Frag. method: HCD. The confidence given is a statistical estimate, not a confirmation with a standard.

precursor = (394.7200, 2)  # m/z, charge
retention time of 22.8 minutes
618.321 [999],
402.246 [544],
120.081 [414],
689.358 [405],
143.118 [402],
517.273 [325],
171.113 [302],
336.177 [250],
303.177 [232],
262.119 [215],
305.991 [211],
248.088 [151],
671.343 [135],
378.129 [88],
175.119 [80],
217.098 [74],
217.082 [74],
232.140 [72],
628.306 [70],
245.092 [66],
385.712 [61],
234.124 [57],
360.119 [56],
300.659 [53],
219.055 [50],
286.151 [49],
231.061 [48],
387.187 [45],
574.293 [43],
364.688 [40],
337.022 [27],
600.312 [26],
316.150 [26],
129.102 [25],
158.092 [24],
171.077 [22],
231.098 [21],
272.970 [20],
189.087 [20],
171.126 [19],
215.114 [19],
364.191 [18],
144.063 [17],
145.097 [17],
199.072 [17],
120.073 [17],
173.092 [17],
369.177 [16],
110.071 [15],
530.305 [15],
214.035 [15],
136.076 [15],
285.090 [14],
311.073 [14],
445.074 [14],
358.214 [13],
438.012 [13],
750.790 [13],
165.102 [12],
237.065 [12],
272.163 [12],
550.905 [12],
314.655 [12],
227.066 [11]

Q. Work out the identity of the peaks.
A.
- y6, 618.321
- y4, 402.246
- y7, 689.358
- a2, 143.118
- y5, 517.273
- b2, 171.113
- y7-H2O^2+, 336.177
- y3, 303.177
- y7-H2O, 671.343
- y1, 175.119
- int(TD), 217.082
- y2, 232.140
- parent-H2O^2+, 385.712
- y6-H2O^2+, 300.659
- y3-NH3, 286.151
- b4, 387.187
- y6-H2O, 600.312
- int(TDV), 316.150
- y1-NH3, 158.092
- int(TD-CO), 189.087
- y2-NH3, 215.114
- int(AT-CO), 145.097
- int(TD-H2O), 199.072
- int(AT), 173.092
- b4-H2O, 369.177
- b3, 272.163

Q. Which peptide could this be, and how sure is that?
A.
#1 VATDVAGR: 0.90

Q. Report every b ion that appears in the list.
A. b2, b3 and b4.

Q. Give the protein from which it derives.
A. Probable ATP-dependent RNA helicase DDX23 (DDX23, Q9BUQ8), residues 719 to 726.

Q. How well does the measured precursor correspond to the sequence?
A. Theoretical m/z 394.7167; mass error +8.4 ppm.